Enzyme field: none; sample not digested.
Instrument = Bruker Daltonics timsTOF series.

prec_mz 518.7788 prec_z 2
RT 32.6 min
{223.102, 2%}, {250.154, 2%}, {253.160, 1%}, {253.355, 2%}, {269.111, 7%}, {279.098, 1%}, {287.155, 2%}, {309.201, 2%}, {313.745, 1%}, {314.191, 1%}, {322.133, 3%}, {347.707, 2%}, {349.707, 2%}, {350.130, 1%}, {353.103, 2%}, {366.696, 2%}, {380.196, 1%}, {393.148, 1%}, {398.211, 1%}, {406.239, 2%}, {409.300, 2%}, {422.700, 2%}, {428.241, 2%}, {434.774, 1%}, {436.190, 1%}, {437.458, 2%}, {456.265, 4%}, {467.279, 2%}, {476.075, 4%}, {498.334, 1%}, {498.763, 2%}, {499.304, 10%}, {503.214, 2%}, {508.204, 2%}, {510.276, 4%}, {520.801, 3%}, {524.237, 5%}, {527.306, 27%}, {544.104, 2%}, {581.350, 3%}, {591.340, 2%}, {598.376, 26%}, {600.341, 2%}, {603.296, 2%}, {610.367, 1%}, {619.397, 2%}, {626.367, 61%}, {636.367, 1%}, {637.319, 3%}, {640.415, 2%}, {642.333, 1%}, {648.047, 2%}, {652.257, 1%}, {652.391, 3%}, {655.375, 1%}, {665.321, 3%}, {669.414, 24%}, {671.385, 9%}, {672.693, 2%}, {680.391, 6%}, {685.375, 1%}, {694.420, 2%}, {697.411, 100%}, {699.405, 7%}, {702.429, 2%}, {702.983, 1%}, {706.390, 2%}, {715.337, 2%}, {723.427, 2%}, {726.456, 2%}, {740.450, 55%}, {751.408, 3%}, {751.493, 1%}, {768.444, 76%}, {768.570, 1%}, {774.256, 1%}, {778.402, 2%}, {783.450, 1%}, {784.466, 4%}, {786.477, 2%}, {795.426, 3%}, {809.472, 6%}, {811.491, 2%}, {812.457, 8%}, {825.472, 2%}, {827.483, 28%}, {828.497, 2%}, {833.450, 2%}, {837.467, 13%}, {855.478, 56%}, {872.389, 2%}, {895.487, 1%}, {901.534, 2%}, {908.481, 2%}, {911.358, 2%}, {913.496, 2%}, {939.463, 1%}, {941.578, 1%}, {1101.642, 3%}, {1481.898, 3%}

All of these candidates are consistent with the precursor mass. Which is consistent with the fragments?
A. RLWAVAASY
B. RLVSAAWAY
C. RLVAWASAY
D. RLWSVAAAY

RLWAVAASY, option A. b and y ions matched: 8 for A, 4 for B, 5 for C and 4 for D.

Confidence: 0.99
Peaks accounted for:
253.16	b2-NH3
269.11	y2
322.13	y3-H2O
428.24	b8++
456.27	b3
499.30	a4
527.31	b4
598.38	a5
626.37	b5
669.41	a6
680.39	b6-NH3
697.41	b6
740.45	a7
751.41	b7-NH3
768.44	b7
827.48	a8
828.50	a8 M+1
837.47	b8-H2O
855.48	b8